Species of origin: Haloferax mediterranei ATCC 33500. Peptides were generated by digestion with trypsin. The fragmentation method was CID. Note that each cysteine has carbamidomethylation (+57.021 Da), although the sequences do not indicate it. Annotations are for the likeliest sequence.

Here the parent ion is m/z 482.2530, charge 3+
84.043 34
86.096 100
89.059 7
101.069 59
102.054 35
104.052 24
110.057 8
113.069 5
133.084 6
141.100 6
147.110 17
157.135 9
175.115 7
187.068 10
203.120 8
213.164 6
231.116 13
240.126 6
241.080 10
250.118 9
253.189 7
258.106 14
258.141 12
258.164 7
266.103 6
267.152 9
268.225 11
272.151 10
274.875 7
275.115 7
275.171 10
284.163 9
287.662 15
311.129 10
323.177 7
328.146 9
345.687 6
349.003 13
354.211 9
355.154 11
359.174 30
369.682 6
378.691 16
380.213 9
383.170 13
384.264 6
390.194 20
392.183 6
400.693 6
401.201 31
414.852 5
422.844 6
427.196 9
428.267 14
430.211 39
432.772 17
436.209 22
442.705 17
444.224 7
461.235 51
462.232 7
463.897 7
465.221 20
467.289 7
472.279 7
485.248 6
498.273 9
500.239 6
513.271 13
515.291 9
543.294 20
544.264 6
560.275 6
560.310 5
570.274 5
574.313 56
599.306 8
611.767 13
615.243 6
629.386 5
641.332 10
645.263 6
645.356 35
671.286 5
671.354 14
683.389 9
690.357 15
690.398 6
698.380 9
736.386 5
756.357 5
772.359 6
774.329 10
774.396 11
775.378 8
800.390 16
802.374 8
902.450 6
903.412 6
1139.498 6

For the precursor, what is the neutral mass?
1443.737 Da = 3 × (m/z − 1.00728).

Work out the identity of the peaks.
[(84.04, "immonium E-H2O"), (86.10, "immonium L/I"), (102.05, "immonium E"), (104.05, "immonium M"), (147.11, "y1"), (203.12, "a2"), (231.12, "b2"), (258.11, "internal QE"), (258.14, "y2-NH3"), (275.17, "y2"), (287.66, "y5^2"), (323.18, "y6^2"), (359.17, "b3"), (378.69, "y7-H2O^2"), (390.19, "y3"), (430.21, "b4"), (461.24, "y4"), (543.29, "b5"), (574.31, "y5"), (599.31, "y11-NH3^2"), (645.36, "y6"), (671.35, "b6"), (774.40, "y7"), (800.39, "b7"), (902.45, "y8")]

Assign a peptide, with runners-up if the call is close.
MVQAIQEALADQK - secure

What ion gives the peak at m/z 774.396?
The peak at m/z 774.396 is the ion y7, which here means the last 7 residues (EALADQK), charge 1+.